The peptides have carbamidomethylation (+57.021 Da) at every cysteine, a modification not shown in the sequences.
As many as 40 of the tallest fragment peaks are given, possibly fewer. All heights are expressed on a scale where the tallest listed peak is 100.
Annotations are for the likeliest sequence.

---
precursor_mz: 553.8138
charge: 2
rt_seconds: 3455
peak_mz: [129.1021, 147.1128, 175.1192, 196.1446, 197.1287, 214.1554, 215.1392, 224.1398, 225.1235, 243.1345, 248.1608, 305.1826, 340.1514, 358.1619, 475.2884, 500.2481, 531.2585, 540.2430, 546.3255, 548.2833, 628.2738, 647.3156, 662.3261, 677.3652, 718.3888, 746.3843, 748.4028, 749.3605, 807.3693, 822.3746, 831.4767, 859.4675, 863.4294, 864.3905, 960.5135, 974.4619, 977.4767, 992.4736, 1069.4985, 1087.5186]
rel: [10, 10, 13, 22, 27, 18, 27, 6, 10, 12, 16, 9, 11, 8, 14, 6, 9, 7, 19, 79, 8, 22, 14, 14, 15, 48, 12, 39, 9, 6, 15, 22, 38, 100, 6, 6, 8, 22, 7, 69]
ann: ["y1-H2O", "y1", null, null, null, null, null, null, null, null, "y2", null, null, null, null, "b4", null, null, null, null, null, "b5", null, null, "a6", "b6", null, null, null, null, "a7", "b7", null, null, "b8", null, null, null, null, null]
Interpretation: REDVFVITK
Confidence in the match: very high
Modifications: none
Monoisotopic mass: 1105.6132 Da
Matched intensity: 21%
Bond coverage: 5 of 8
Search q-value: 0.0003
Residues the ladder does not order: R1-V4
Probably co-isolated: LEDAMAGLGTK, charge 2, m/z 553.28; its peaks: b2 243.1345, y3 305.1826, b3 358.1619, y5 475.2884, y6 546.3255, y7 677.3652, y8 748.4028, y9 863.4294, y10 992.4736

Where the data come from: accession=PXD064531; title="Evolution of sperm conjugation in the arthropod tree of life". Peptides were generated by digestion with trypsin. Source instrument: Orbitrap Fusion Lumos.